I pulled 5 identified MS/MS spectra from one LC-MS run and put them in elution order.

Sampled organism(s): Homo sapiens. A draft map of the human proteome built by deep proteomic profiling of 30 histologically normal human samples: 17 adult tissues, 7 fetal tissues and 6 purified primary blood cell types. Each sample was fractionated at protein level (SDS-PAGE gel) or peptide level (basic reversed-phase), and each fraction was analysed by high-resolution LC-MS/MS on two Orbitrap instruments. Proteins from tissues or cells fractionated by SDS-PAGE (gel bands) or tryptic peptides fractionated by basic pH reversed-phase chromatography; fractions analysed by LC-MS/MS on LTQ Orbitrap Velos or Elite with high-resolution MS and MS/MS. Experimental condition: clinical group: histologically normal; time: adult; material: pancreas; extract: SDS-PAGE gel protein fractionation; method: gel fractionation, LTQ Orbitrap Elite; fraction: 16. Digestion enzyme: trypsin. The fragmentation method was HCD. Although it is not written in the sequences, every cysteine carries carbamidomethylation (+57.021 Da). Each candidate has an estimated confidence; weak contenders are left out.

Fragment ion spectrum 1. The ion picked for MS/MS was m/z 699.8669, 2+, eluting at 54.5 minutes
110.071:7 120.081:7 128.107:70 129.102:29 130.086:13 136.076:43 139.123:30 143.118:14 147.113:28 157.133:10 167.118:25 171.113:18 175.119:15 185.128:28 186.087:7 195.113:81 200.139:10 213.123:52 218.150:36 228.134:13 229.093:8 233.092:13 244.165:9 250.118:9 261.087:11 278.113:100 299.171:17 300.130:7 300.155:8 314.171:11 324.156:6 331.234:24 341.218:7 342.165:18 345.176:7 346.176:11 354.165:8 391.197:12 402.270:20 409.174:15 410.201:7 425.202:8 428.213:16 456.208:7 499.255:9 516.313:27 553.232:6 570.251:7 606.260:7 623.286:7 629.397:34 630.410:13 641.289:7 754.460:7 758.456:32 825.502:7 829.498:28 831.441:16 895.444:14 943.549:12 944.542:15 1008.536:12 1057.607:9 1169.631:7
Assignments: y1 +K at 147.11; y2 +A at 218.15; y3 +L at 331.23; y4 +A at 402.27; y5 +N at 516.31; y6 +L at 629.40; b2 +[Acetyl]-LG at 213.12; b3 +E at 342.17; b4 +N at 456.21; b5 +N at 570.25; b6 +A at 641.29; y1-H2O at 129.10; y1-NH3 at 130.09; y2-H2O at 200.14; b2-H2O at 195.11; b3-H2O at 324.16; a1 at 128.11; a2 at 185.13; a3 at 314.17; a4 at 428.21; internal NA at 186.09; internal LN at 228.13; internal NN at 229.09; internal LNA at 299.17; internal NNA at 300.13
Peptide call: [Acetyl]-LGENNAELNALAK
Confidence: very high
Modified residues: acetylation on the N-terminus
Protein: Carboxypeptidase B (CPB1, P15086)
Position in protein: 320-332
Measured neutral mass: 1397.719 Da

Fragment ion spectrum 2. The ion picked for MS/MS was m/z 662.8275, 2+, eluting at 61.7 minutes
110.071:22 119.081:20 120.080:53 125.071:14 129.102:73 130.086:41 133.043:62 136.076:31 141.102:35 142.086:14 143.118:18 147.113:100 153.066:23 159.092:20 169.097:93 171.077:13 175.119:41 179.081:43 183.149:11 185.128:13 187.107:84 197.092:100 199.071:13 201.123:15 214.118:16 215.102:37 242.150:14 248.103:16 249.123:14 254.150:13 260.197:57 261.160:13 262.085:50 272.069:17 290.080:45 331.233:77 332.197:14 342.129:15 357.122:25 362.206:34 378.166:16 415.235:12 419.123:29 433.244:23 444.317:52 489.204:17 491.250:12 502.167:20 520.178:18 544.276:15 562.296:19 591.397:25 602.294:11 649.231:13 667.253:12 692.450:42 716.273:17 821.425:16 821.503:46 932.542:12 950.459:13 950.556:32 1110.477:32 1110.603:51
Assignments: y1 +K at 147.11; y2 +I at 260.20; y3 +A at 331.23; y4 +L at 444.32; b2 +[Acetyl]-AT at 215.10; y1-H2O at 129.10; y1-NH3 at 130.09; b2-H2O at 197.09; b3-H2O at 357.12; a2 at 187.11; internal FLA at 332.20; internal TFL at 362.21; internal ETF at 378.17; internal CEE at 419.12; internal TFLA at 433.24; internal ETFL at 491.25; immonium F at 120.08; immonium C(cam) at 133.04
Peptide call: [Acetyl]-ATCEETFLAIK
Confidence: very high
Modified residues: acetylation on the N-terminus
Protein: Carboxypeptidase B (CPB1, P15086)
Position in protein: 396-406
Measured neutral mass: 1323.640 Da

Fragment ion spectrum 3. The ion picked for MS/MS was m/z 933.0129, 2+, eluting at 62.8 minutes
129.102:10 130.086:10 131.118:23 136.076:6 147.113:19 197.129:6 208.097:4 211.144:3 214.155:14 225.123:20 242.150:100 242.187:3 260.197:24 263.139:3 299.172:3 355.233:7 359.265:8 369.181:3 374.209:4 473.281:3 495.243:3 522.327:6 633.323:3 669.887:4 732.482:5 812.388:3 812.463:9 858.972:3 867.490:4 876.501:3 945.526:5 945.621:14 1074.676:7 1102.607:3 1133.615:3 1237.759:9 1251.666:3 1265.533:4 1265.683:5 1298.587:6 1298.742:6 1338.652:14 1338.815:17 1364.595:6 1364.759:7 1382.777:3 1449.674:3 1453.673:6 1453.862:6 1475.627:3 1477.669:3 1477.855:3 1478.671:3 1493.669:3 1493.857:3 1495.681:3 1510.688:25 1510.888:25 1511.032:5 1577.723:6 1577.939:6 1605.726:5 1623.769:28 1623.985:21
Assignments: y1 +K at 147.11; y2 +L at 260.20; y3 +V at 359.27; y4 +Y at 522.33; b2 +IQ at 242.15; b3 +I at 355.23; y1-H2O at 129.10; y1-NH3 at 130.09; y2-H2O at 242.19; b2-NH3 at 225.12; a2 at 214.16; internal QIG at 299.17; internal PIY at 374.21; immonium Y at 136.08
Peptide call: IQIGN[Deamidated]TYEGRPIYVLK
Confidence: high
Modified residues: deamidation on N5
Protein: Carboxypeptidase A1 (CPA1, P15085)
Position in protein: 146-161
Measured neutral mass: 1864.011 Da

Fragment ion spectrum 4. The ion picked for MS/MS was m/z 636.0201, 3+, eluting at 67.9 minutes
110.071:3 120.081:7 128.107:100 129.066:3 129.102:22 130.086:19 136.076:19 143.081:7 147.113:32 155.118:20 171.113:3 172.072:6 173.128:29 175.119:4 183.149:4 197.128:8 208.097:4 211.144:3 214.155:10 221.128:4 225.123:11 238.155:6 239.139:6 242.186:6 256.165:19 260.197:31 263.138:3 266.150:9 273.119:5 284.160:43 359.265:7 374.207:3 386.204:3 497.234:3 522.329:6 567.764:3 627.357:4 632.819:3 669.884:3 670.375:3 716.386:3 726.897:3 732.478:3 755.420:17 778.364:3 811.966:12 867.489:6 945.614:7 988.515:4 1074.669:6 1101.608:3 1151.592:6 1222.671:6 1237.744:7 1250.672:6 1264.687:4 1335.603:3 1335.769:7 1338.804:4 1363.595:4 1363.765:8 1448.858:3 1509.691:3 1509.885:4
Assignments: y1 +K at 147.11; y2 +L at 260.20; y3 +V at 359.27; y4 +Y at 522.33; y11++ at 669.88; y12++ +N at 726.90; b2 +[Acetyl]-IQ at 284.16; y1-H2O at 129.10; y1-NH3 at 130.09; y2-H2O at 242.19; b2-H2O at 266.15; a1 at 128.11; a2 at 256.17; internal IG at 171.11; internal GN at 172.07; internal PI-CO at 183.15; internal PI at 211.14; internal YV at 263.14; internal GNT at 273.12; internal PIY at 374.21; internal IGNT at 386.20; immonium Y at 136.08
Peptide call: [Acetyl]-IQIGNTYEGRPIYVLK
Confidence: very high
Modified residues: acetylation on the N-terminus
Protein: Carboxypeptidase A1 (CPA1, P15085)
Position in protein: 146-161
Measured neutral mass: 1905.038 Da

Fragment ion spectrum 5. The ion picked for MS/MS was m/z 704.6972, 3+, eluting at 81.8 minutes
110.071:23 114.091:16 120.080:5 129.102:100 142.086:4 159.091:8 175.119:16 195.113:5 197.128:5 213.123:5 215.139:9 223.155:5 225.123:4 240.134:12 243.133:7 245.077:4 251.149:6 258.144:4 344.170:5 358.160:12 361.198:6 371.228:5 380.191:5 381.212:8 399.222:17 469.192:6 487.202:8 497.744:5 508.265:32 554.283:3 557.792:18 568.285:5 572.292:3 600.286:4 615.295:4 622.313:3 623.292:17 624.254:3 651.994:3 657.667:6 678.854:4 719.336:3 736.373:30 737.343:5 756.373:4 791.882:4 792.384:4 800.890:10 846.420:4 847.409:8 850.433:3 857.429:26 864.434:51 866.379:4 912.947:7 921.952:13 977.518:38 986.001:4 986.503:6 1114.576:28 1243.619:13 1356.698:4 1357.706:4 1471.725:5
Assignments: y1 +R at 175.12; y2 +W at 361.20; y3 +F at 508.27; y4 +D at 623.29; y5 +L at 736.37; y6 +Q at 864.43; y7 +L at 977.52; y8 +H at 1114.58; y8++ at 557.79; y9 +E at 1243.62; y9++ at 622.31; y10 +L at 1356.70; y10++ at 678.85; y11 +D at 1471.73; y12++ +E at 800.89; y13++ +L at 857.43; y14++ +E at 921.95; y15++ +K at 986.00; y15+++ at 657.67; b1 +[Acetyl]-V at 142.09; b3 +KE at 399.22; b6 +LED at 756.37; b9++ +LEH at 568.29; y2-NH3 at 344.17; y6-H2O at 846.42; y6-NH3 at 847.41; y12-H2O++ at 791.88; y12-NH3++ at 792.38; y14-H2O++ at 912.95; b3-H2O at 381.21; a1 at 114.09; a3 at 371.23; internal EL-CO at 215.14; internal HL-CO at 223.16; internal EL-H2O at 225.12; internal KE-H2O at 240.13; internal EL at 243.13; internal ED at 245.08; internal HL at 251.15; internal KE at 258.14; internal LED at 358.16; internal LEH at 380.19; internal ELED at 487.20; immonium H at 110.07; immonium F at 120.08; immonium W at 159.09; y15++ isotope at 986.50; y10 isotope at 1357.71
Peptide call: [Acetyl]-VKELEDLEHLQLDFWR
Confidence: very high
Modified residues: acetylation on the N-terminus
Protein: Carboxypeptidase A1 (CPA1, P15085)
Position in protein: 39-54
Measured neutral mass: 2111.070 Da